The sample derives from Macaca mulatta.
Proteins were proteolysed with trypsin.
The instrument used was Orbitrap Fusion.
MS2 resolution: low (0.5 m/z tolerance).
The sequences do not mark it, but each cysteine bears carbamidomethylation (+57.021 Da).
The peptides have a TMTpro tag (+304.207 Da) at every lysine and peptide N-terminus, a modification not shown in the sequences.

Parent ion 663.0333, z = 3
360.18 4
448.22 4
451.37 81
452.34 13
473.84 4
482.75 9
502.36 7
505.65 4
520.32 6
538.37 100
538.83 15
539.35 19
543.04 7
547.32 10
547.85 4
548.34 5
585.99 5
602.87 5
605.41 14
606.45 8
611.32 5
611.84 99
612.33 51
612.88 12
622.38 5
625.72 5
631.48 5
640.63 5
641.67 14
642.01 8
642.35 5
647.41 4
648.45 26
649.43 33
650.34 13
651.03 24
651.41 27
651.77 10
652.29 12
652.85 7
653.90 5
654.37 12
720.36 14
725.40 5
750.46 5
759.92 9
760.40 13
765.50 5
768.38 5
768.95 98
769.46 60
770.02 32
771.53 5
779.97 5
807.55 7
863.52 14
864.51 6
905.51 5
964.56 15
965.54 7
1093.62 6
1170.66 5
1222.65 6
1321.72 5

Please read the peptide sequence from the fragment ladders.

For the precursor at m/z 663.0333 in charge state 3+, the neutral mass is 1986.078 Da.

y series, reading in from the C-terminus, initial value water plus a proton (19.018):
y1 451.37: +432.35 = K(+304.21)
y2 538.37: +87.00 = S
y4 765.50: +227.13 = a gap that fits A + R, or L/I + N, or Q + V (order open)
From the last y ion up to MH+: 1221.59 = a stretch of undetermined residues

b ladder from the N-terminus, baseline proton = 1.007:
b 622.38: +621.37 = a gap that fits M + W, after taking off the terminal +304.21 (order open)
b 750.46: +128.08 = Q
b 863.52: +113.06 = L/I
b 964.56: +101.04 = T
b 1093.62: +129.06 = E
b 1222.65: +129.03 = E
b 1321.72: +99.07 = V
From the last b ion to the whole peptide (MH+, less water): 647.35 = a stretch of undetermined residues

Between the cleavages of b 1321.72 and y 538.37, by the precursor mass: 128.00 = Q

Reading, N- to C-terminus: {621.37}QLTEEVQSK (unresolved stretches are given as masses). L is written for L/I.

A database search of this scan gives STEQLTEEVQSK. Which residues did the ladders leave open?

(+304.21)-STE accounts for the 621.37 gap (calc. 621.329).
Total: 1986.077 Da calculated, 1986.078 Da from the precursor.

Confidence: 99%
Annotated peaks: 538.37 y2, 611.84 b8(2+), 768.95 b11(2+), 451.37 y1, 649.43 y3-NH3, 648.45 y3-H2O, 964.56 b6, 863.52 b5, 650.34 y3-NH3 iso1, 452.34 y1 iso1, 547.32 b7(2+), 759.92 b11-H2O(2+), 482.75 b6(2+), 965.54 b6 iso1, 1222.65 b8, 1093.62 b7, 520.32 y2-H2O, 864.51 b5 iso1, 750.46 b4, 622.38 b3, 765.50 y4, 602.87 b8-H2O(2+), 725.40 b10(2+), 1321.72 b9, 473.84 b6-H2O(2+)